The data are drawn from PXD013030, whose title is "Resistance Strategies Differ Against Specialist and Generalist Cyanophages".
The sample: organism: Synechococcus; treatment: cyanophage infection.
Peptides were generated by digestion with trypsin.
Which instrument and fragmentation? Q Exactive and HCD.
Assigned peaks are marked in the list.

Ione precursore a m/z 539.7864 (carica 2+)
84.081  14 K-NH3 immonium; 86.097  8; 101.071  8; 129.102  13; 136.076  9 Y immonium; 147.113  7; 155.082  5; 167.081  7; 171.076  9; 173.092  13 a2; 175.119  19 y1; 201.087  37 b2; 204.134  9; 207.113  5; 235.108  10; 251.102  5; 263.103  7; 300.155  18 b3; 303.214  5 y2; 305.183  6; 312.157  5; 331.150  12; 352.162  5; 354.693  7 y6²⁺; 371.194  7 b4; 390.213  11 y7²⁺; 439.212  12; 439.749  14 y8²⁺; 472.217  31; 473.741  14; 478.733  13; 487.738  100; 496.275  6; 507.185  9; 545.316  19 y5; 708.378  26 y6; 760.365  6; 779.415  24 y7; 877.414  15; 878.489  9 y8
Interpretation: AEVAYGANKR
ID confidence: high
PTMs: none | Mass error: +1.4 ppm | Matched intensity: 41% | Bonds covered: 6 of 9 | Order not shown by the fragments: A1-E2, G6-N8